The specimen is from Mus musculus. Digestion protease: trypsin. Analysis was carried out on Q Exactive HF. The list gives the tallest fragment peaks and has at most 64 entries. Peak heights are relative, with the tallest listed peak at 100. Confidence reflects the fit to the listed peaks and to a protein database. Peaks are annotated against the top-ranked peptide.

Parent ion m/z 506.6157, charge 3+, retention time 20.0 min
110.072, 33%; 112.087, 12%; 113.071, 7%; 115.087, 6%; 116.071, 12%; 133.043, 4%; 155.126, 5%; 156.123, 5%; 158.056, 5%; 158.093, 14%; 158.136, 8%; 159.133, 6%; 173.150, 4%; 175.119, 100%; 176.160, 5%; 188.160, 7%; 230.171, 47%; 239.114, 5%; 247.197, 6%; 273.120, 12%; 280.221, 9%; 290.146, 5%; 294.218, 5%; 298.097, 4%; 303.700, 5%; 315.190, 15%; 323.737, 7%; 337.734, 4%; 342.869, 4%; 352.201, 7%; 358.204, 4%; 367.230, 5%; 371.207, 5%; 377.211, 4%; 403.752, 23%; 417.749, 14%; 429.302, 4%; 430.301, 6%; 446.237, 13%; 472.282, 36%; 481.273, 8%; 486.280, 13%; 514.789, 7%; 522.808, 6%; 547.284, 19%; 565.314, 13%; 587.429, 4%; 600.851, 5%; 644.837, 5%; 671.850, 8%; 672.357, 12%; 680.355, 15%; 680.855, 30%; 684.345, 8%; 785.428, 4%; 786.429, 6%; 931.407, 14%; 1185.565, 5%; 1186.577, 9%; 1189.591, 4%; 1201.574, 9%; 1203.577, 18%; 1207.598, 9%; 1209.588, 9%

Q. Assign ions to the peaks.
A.
- 175.119: y(1) +R
- 290.146: y(2) +D
- 446.237: y(4) +GV
- 547.284: y(5) +T
- 684.345: y(6) +H
- 931.407: y(8) +SC(+57.02)
- 587.429: b(1) +(+229.16)-K(+229.16)
- 294.218: b(1)++
- 337.734: b(2)++ +S
- 417.749: b(3)++ +C(+57.02)
- 486.280: b(4)++ +H
- 565.314: b(6)++ +TG
- 672.357: b(8)++ +VD
- 158.093: y(1)-NH3
- 273.120: y(2)-NH3
- 371.207: y(3)-H2O
- 239.114: HT internal
- 298.097: C(+57.02)H internal
- 110.072: immonium H
- 112.087: immonium R-NH3
- 133.043: immonium C(cam)
- 230.171: tag ion

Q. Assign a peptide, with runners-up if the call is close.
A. (+229.16)-K(+229.16)SC(+57.02)HTGVDR (confidence 0.99)

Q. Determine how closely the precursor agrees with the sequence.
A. m/z (calc) = 506.6135; error = +4.4 ppm.